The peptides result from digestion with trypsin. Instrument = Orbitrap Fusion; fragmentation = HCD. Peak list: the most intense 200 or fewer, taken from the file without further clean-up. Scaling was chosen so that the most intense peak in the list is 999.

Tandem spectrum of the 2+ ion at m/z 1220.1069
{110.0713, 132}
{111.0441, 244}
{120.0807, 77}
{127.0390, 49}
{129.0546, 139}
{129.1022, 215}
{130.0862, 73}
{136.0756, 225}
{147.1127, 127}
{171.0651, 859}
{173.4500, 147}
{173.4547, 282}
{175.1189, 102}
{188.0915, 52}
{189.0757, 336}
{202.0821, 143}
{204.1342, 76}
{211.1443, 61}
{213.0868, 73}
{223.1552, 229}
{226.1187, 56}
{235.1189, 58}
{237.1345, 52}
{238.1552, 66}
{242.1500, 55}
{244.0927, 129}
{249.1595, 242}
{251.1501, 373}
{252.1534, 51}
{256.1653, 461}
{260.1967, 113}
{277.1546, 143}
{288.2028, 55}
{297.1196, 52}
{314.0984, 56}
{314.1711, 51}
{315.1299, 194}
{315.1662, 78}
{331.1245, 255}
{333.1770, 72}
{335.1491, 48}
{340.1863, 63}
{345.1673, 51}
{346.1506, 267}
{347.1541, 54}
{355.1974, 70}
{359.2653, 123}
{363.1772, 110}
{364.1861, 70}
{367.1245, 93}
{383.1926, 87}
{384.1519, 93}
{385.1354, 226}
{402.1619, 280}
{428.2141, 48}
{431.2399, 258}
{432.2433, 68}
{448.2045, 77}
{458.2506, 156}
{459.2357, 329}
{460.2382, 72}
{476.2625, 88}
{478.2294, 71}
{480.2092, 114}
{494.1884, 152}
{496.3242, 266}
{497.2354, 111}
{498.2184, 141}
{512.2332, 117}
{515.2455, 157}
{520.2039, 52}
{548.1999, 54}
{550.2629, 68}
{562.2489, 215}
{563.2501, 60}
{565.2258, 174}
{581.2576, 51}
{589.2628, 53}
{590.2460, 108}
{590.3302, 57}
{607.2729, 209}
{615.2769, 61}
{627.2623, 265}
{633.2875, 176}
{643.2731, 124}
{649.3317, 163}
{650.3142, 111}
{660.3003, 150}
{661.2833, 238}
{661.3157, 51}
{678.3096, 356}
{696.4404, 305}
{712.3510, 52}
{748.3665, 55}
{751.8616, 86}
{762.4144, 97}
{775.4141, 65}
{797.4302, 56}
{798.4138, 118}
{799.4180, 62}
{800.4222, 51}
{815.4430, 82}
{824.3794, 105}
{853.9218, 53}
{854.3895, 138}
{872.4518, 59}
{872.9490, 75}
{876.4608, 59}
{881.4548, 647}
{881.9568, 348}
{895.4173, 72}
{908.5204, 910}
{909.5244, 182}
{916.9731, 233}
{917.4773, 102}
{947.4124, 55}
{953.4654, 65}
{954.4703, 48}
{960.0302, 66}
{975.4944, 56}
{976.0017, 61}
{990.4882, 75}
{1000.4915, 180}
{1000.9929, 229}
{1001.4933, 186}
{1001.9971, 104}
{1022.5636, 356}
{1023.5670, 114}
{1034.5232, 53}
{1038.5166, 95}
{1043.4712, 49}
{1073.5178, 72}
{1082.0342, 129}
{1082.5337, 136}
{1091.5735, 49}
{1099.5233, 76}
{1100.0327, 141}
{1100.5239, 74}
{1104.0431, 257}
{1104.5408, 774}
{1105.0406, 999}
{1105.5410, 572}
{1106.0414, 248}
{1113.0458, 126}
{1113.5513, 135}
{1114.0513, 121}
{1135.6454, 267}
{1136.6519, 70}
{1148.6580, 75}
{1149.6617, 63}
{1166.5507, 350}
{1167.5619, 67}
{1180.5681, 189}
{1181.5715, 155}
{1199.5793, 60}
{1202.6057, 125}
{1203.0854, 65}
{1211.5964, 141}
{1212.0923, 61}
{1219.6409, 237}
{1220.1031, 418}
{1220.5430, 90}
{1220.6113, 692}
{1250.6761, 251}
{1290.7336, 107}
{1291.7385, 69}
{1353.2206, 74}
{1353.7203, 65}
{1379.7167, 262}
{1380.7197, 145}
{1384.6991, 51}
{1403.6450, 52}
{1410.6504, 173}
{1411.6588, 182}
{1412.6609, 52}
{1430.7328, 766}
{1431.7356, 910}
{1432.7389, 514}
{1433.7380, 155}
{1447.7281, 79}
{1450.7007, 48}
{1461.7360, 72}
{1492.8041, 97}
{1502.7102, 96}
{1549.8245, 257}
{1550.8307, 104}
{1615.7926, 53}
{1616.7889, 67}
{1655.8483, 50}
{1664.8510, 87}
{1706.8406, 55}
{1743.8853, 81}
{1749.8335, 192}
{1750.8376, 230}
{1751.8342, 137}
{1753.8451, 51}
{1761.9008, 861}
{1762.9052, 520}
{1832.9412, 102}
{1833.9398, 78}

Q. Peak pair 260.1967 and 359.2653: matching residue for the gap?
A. For a gap of 99.0686, the match is valine (V), with residue mass 99.0684.

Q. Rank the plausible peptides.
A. LYSNEAPDGLEDLNPDSLHVIK
Confidence: near certain, 99%

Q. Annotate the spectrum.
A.
- imm(H), 110.0713
- y1-H2O+, 129.1022
- y1-NH3+, 130.0862
- imm(Y), 136.0756
- y1+, 147.1127
- a2+, 249.1595
- y2+, 260.1967
- b2+, 277.1546
- internal-NEA-H2O, 297.1196
- internal-NEA, 315.1299
- internal-SNE, 331.1245
- y3+, 359.2653
- b3+, 364.1861
- internal-PDGL, 383.1926
- internal-SNEA, 402.1619
- b4+, 478.2294
- internal-YSNE, 494.1884
- y4+, 496.3242
- internal-PDGLE, 512.2332
- internal-PDSLH, 550.2629
- b5-H2O+, 589.2628
- b5-NH3+, 590.2460
- b5+, 607.2729
- internal-PDGLED, 627.2623
- internal-PDSLHV, 649.3317
- a6+, 650.3142
- b6-H2O+, 660.3003
- b6-NH3+, 661.2833
- b6+, 678.3096
- y6+, 696.4404
- y14++, 775.4141
- y16-H2O++, 872.4518
- y16-NH3++, 872.9490
- y16++, 881.4548
- y16++ isotope, 881.9568
- y8+, 908.5204
- y8+ isotope, 909.5244
- y17++, 916.9731
- y17++ isotope, 917.4773
- b9+, 947.4124
- y9+, 1022.5636
- y9+ isotope, 1023.5670
- y19++, 1038.5166
- b10-NH3+, 1043.4712
- y20-NH3++, 1073.5178
- y20++, 1082.0342
- y20++ isotope, 1082.5337
- y10+, 1135.6454
- y10+ isotope, 1136.6519
- precursor-NH3++, 1211.5964
- precursor-NH3++ isotope, 1212.0923
- precursor++, 1220.1031
- precursor++ isotope, 1220.6113
- y11+, 1250.6761
- y12+, 1379.7167
- y12+ isotope, 1380.7197
- y13+, 1492.8041
- y14+, 1549.8245
- y14+ isotope, 1550.8307
- y15+, 1664.8510
- y16-H2O+, 1743.8853
- y16+, 1761.9008
- y16+ isotope, 1762.9052
- y17+, 1832.9412
- y17+ isotope, 1833.9398

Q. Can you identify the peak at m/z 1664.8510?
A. m/z 1664.8510 is assigned as y15+, that is, the last 15 residues (DGLEDLNPDSLHVIK), charge 1+.

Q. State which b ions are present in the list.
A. b2, b3, b4, b5, b6 and b9.